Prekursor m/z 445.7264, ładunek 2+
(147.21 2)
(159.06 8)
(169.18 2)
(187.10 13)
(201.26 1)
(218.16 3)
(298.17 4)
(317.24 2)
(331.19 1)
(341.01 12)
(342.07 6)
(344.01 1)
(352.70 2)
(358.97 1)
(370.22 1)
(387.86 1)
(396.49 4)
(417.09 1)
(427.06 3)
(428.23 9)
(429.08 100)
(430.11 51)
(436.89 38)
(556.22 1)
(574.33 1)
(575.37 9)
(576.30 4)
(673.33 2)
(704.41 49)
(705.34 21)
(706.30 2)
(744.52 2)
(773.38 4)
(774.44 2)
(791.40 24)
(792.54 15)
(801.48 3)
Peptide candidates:
1. VSEEEVAK (99%)
Modified residues: none
Mass error: -1.2 ppm
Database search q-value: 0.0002
Protein: Dihydroxy-acid dehydratase (ilvD, A0AAC9QY69)
Protein positions: 511-518
Measured neutral mass: 889.438 Da
Order taken from the database: A7-K8
Fragment ions:
- 159.06: a_2
- 187.10: b_2
- 218.16: y_2
- 298.17: b_3-H2O
- 317.24: y_3
- 352.70: y_6^2
- 396.49: y_7^2
- 427.06: b_4-H2O
- 428.23: y_4-H2O
- 436.89: precursor-H2O^2
- 575.37: y_5
- 576.30: y_5 isotope
- 673.33: b_6
- 704.41: y_6
- 705.34: y_6 isotope
- 773.38: y_7-H2O
- 791.40: y_7
- 792.54: y_7 isotope

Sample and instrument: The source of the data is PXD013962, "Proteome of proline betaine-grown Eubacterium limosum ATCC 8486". The sample originates from Eubacterium limosum. The enzyme used for digestion was trypsin. Data were collected on Orbitrap Fusion. Low-resolution MS/MS; allow 0.5 m/z on fragment masses.